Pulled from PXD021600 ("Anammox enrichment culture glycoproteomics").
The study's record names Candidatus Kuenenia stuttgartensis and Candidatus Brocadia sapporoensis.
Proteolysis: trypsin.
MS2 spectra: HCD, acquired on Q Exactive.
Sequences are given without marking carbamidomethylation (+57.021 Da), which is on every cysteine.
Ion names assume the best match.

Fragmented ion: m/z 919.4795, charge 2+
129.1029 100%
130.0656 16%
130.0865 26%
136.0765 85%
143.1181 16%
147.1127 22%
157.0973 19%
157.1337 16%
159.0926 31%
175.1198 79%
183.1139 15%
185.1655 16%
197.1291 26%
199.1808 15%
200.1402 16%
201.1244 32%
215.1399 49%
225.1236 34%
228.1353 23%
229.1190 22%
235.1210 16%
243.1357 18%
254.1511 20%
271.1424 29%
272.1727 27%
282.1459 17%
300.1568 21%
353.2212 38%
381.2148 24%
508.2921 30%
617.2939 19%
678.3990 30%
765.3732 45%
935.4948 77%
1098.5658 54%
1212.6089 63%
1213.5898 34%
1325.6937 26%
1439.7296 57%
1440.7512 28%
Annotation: internal GV-CO 129.1029, immonium Y 136.0765, y1+ 175.1198, y9+ 935.4948, y11+ 1212.6089, y13+ 1439.7296, y10+ 1098.5658, a2+ 215.1399, b2-H2O+ 225.1236, y4+ 508.2921, y6+ 678.3990, internal GVN 271.1424, y12+ 1325.6937, b4-H2O+ 381.2148, internal NL 228.1353, b3+ 300.1568, internal GV 157.0973, b2+ 243.1357, b3-H2O+ 282.1459, internal NL-CO 200.1402
Best match: EIGVNLNYGAEGIGLYR (high)
Modifications: none
Molecular formula: C82H128N22O26
Calculated mass: 1836.9370 Da
Precursor mass error: +4.0 ppm
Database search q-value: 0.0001
Protein match: Phosphoenolpyruvate-protein phosphotransferase (ptsI, Q1PXY6)
Position in protein: 381-397
Order not fixed by the main ion series: E1-I2, G9-E11, G12-I13, G14-Y16